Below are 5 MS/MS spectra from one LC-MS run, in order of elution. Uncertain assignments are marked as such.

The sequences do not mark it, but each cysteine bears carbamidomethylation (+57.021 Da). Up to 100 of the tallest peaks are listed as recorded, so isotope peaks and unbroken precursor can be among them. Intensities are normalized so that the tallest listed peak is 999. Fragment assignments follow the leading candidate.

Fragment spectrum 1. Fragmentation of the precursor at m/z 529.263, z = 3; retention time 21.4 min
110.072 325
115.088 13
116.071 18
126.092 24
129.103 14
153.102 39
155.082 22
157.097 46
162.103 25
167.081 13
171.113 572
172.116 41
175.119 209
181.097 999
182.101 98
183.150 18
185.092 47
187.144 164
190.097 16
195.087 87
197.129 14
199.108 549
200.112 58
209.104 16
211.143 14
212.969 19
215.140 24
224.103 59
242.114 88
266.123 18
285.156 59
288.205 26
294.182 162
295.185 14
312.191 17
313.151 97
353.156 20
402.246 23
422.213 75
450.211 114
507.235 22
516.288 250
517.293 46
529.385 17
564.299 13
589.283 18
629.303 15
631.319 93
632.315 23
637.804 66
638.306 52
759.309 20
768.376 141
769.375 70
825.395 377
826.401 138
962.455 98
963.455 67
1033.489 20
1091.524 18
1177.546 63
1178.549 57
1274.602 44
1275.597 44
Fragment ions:
b2-H2O	181.097
a2	171.113
b2	199.108
y7	825.395
immonium H	110.072
y4	516.288
y1	175.119
internal-TL-CO	187.144
b3-H2O	294.182
y6	768.376
y7 13C	826.401
internal-PSGAH	450.211
y8	962.455
b2-H2O 13C	182.101
internal-PSGA	313.151
y5	631.319
internal-PSG	242.114
internal-HG	195.087
y6 13C	769.375
y8 13C	963.455
y12 2+	637.804
y11	1177.546
internal-PSG-H2O	224.103
b2 13C	200.112
y11 13C	1178.549
y12 2+ 13C	638.306
internal-PS	185.092
y4 13C	517.293
internal-PS-CO	157.097
y12 13C	1275.597
y12	1274.602
a2 13C	172.116
y2	288.205
internal-TL	215.140
y3	402.246
y9	1033.489
internal-SGAH	353.156
internal-GAH	266.123
internal-LP-CO	183.150
y11 2+	589.283
b3	312.191
internal-AH	209.104
b3-H2O 13C	295.185
internal-LP	211.143
internal-TL-H2O	197.129
internal-PS-H2O	167.081
Match: PTLPSGAHGHDNNIR - 99%
Elemental formula: C66H104N24O22
Calculated mass: 1584.7757 Da
Bond coverage: 12 of 14
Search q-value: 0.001
Observed mass: 1584.767 Da
Cleavage: one end was not made by the enzyme

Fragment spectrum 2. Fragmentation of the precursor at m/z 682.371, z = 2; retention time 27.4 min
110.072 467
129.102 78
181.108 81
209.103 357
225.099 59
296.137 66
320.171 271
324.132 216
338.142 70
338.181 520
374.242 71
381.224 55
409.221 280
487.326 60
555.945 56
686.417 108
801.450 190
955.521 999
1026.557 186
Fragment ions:
y11	955.521
b3	338.181
immonium H	110.072
internal-HA	209.103
b4	409.221
b3-H2O	320.171
y9	801.450
y12	1026.557
y8	686.417
internal-HA-CO	181.108
y1-H2O	129.102
y4	374.242
internal-SHA	296.137
y5	487.326
internal-SH	225.099
a4	381.224
Match: LSHAPGN[+0.9840]GAAIGGLK - 90%
Elemental formula: C59H98N18O19
Calculated mass: 1362.7256 Da
Bond coverage: 6 of 14
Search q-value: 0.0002
Observed mass: 1362.727 Da

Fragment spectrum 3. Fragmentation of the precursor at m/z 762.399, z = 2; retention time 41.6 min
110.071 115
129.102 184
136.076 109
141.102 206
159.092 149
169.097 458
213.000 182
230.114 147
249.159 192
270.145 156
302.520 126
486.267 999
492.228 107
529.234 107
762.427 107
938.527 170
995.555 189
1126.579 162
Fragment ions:
y5	486.267
b2	169.097
a2	141.102
y10	995.555
y1-H2O	129.102
y9	938.527
y11	1126.579
b3	270.145
internal-TQ	230.114
b5	529.234
Match: PATQMGPIIEPANGK - 90%
Elemental formula: C66H110N18O21S
Calculated mass: 1522.7814 Da
Bond coverage: 6 of 14
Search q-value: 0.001
Observed mass: 1522.783 Da
Cleavage: one end was not made by the enzyme

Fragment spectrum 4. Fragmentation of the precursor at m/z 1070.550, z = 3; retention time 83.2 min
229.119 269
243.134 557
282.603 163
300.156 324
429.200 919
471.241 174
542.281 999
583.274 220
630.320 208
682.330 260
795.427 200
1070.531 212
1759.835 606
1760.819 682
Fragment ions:
b5	542.281
internal-ADLE	429.200
y17	1759.835
b2	243.134
internal-IDA	300.156
internal-ID	229.119
internal-PGADLE	583.274
y6	630.320
b4	471.241
Match: EIIDAIPGADLEVIPDHGHGTLISDSEPAAR isolated at M+1 - 60%; else something unlisted - 40%
Observed mass: 3208.628 Da (M+1 peak)

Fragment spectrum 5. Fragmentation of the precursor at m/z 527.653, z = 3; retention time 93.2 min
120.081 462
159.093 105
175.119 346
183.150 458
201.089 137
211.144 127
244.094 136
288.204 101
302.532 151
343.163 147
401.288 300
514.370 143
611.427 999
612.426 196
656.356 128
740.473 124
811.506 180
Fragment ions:
y5	611.427
internal-PI-CO	183.150
y1	175.119
y3	401.288
y5 13C	612.426
y7	811.506
internal-VNE	343.163
y4	514.370
internal-AE	201.089
internal-NE	244.094
b6	656.356
internal-PI	211.144
y6	740.473
y2	288.204
Match: LTVNEVIAEPILIR isolated at M+1 - 99%
Elemental formula: C72H126N18O21
Calculated mass: 1578.9345 Da
Bond coverage: 8 of 13
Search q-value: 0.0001
Observed mass: 1579.937 Da (M+1 peak)

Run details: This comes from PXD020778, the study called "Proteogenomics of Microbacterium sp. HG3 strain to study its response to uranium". The sample was sourced from Microbacterium sp. The protease used was trypsin. Mass spectrometer used: Q Exactive HF.